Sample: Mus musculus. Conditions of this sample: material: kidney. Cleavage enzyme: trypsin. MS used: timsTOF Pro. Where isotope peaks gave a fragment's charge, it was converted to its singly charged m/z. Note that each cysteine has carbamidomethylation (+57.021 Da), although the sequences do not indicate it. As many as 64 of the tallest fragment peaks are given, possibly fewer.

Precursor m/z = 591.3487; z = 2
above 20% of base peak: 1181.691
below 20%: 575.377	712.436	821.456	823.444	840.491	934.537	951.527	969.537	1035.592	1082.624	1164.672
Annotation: {"y4": 575.38, "y5 +H": 712.44, "y6 +Q": 840.49, "y7 +E": 969.54, "y8 +L": 1082.62, "b6": 821.46, "b7 +L": 934.54, "b8 +T": 1035.59, "y7-H2O": 951.53, "prec": 1181.69}
Putative peptide: VLEQHK[hydroxyisobutyryl]LTK
Estimated confidence: 0.90
Modified residues: hydroxyisobutyrylation on K6 | Elemental formula: C53H92N14O16 | Error: +1.1 ppm | Cleavages seen: 8 of 8 | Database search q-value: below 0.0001 | Protein: Radixin (Rdx, P26043) | Residues: 157-165 | Organism: Mus musculus | Neutral mass: 1180.683 Da | Order not fixed by the main ion series: none